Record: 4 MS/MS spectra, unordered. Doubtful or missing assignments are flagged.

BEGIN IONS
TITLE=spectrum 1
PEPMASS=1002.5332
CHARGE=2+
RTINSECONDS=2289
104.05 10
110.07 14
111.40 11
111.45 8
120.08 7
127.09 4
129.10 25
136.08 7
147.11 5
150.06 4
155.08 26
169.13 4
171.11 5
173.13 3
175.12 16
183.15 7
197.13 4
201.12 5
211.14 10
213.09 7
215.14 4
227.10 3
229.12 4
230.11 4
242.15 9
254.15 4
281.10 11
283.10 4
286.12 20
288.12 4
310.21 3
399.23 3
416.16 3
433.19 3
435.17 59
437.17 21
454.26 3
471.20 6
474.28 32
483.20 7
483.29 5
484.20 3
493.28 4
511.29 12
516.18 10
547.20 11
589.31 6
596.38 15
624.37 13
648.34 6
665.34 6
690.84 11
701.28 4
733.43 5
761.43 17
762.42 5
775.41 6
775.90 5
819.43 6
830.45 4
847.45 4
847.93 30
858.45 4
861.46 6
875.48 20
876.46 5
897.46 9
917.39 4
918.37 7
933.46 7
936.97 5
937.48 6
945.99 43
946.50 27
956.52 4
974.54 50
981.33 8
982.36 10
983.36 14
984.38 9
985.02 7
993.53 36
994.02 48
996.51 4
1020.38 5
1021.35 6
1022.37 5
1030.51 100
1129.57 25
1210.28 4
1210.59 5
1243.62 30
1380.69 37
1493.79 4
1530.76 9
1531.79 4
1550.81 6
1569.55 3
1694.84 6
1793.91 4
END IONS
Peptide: LPVGSGIHNVPSAWDWLR [almost certain, 99%]
Molecular formula: C93H138N26O24
Mass error: +7.0 ppm
Explained intensity: 57%
Residues whose order the peaks leave open: G4-S5, S12-W14, W16-L17
Interpreted peaks:
110.07,immonium H
169.13,int PV-CO
171.11,int GI
175.12,y1
183.15,a2
197.13,int PV
211.14,b2
254.15,int PVG
310.21,b3
454.26,b5
474.28,y3
483.29,a6
493.28,b6-H2O
511.29,b6
589.31,y4
596.38,a7
624.37,b7
690.84,y11^2
761.43,b8
775.90,y13^2
847.93,y15^2
858.45,b9-NH3
875.48,b9
897.46,y16^2
933.46,y7
936.97,y17-H2O^2
937.48,y17-NH3^2
945.99,y17^2
974.54,b10
993.53,precursor-H2O^2
994.02,precursor-NH3^2
1030.51,y8
1129.57,y9
1243.62,y10
1380.69,y11
1530.76,b15
1694.84,y15
1793.91,y16

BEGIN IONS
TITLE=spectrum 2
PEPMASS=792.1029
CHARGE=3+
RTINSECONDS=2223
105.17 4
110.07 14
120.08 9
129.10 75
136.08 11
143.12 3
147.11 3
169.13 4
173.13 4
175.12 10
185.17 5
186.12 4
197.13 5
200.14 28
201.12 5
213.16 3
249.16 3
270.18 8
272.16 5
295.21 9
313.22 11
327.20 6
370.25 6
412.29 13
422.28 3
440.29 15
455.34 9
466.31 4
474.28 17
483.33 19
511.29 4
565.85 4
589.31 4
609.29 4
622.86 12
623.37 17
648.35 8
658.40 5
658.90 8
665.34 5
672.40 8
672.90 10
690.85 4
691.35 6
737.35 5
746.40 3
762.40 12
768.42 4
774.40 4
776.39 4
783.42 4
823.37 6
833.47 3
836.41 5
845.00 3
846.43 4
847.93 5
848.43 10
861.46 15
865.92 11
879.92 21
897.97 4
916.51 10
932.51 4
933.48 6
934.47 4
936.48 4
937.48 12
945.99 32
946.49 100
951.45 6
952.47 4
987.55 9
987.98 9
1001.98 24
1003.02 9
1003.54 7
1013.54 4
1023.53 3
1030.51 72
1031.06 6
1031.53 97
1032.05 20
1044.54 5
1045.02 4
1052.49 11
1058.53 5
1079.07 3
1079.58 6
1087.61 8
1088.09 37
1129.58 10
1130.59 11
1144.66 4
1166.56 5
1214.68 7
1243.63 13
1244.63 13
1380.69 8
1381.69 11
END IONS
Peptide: AKLGLPVGSGIHN[+0.9840]VPSAWDWLR [more likely than not, 65%]; AKLGLPVGSGIHNVPSAWDWLR selected as M+1 [less likely, 25%]
Interpreted peaks for the first candidate:
110.07,immonium H
169.13,int PV-CO
175.12,y1
197.13,int PV
200.14,b2
295.21,b3-H2O
313.22,b3
370.25,b4
412.29,int KLGL
455.34,a5
466.31,b5-NH3
474.28,y3
483.33,b5
511.29,int PVGSGI
565.85,b12^2
589.31,y4
623.37,b13^2
672.90,b14^2
691.35,y11^2
768.42,y21^3
776.39,y13^2
846.43,y6
848.43,y15^2
897.97,y16^2
933.48,y7
937.48,y17-H2O^2
946.49,y17^2
1003.02,y18^2
1030.51,y8
1031.53,y19^2
1079.07,y20-H2O^2
1079.58,y20-NH3^2
1088.09,y20^2
1129.58,y9
1130.59,y9 13C
1244.63,y10
1381.69,y11

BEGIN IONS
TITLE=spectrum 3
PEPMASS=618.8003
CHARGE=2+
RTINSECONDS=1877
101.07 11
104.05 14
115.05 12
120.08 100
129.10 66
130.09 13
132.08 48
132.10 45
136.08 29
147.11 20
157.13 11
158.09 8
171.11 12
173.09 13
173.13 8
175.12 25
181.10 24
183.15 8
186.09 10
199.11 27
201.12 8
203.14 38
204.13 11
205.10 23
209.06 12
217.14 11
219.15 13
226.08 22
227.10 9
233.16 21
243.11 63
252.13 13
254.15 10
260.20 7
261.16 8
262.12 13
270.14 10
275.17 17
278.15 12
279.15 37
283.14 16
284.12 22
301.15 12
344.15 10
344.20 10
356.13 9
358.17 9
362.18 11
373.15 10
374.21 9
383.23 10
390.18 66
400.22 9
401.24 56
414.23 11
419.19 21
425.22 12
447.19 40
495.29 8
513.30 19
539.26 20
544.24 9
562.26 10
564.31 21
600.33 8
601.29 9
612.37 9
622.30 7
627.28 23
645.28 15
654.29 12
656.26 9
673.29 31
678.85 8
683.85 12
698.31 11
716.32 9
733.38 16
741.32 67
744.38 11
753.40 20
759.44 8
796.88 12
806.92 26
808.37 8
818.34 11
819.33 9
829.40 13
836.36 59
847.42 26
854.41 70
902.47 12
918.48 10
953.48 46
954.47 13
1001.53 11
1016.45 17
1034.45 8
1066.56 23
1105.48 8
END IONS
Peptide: FGGQPGEYPTAL [almost certain, 99%]
Molecular formula: C57H81N13O18
Mass error: +3.1 ppm
Explained intensity: 39%
Residues whose order the peaks leave open: F1-G2, P5-E7, P9-T10
Interpreted peaks:
101.07,immonium Q
120.08,immonium F
132.10,y1
136.08,immonium Y
203.14,y2
205.10,b2
243.11,int GGQ
252.13,int PTA-H2O
262.12,b3
270.14,int PTA
283.14,int GQP
284.12,int PGE
373.15,b4-NH3
383.23,y4-H2O
390.18,b4
401.24,y4
447.19,int PGEY
544.24,int PGEYP
564.31,y5
673.29,b7
808.37,a8
818.34,b8-H2O
819.33,b8-NH3
829.40,y8-H2O
836.36,b8
847.42,y8
1016.45,b10-H2O

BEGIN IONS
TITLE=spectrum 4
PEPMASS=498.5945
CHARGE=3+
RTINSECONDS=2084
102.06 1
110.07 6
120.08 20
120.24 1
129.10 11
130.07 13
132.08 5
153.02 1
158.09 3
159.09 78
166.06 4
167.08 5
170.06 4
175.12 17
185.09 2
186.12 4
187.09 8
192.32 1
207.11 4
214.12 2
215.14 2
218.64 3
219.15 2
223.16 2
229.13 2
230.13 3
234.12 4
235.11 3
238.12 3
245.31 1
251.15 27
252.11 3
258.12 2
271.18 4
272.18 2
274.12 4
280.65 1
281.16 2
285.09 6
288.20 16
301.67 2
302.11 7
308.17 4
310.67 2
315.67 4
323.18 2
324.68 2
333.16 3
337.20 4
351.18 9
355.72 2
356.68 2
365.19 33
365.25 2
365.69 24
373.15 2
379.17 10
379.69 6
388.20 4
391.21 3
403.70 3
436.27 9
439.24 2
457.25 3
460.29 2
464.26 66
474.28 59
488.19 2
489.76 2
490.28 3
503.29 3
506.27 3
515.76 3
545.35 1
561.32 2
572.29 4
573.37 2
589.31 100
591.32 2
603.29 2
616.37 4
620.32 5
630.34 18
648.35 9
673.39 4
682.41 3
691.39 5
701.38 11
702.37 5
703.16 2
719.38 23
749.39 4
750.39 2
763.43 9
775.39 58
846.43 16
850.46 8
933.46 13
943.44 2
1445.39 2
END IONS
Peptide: IHNVPSAWDWLR [almost certain, 99%]
Molecular formula: C70H100N20O17
Mass error: +2.8 ppm
Explained intensity: 73%
Residues whose order the peaks leave open: I1-H2
Interpreted peaks:
110.07,immonium H
158.09,y1-NH3
159.09,immonium W
167.08,int PS-H2O
175.12,y1
185.09,int PS
186.12,int NV-CO
214.12,int NV
223.16,a2
229.13,y3-NH3^2
230.13,int AW-CO
251.15,b2
252.11,int HN
258.12,int AW
271.18,y2-NH3
274.12,int WD-CO
281.16,b5^2
288.20,y2
302.11,int WD
315.67,b6-H2O^2
324.68,b6^2
337.20,a3
351.18,int HNV
365.19,b3
379.69,y5-NH3^2
388.20,y5^2
436.27,a4
457.25,y3-NH3
464.26,b4
474.28,y3
515.76,y8^2
561.32,b5
572.29,y4-NH3
589.31,y4
630.34,b6-H2O
648.35,b6
691.39,a7
701.38,b7-H2O
719.38,b7
775.39,y5
846.43,y6
933.46,y7

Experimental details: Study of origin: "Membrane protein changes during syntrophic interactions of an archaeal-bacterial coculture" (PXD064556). Organisms in this study: Nitratidesulfovibrio vulgaris str. Hildenborough and Methanococcus maripaludis S2. The study examines how membrane proteins change when the methanogenic archaeon Methanococcus maripaludis grows in syntrophic coculture with the bacterium Desulfovibrio vulgaris. Monocultures of each partner and cocultures were grown anaerobically in CCMA medium to stationary phase, in 5 biological replicates each, and analysed by label-free proteomics. Peptides were produced with trypsin as the protease. Run on Orbitrap Exploris 480, fragmented with HCD.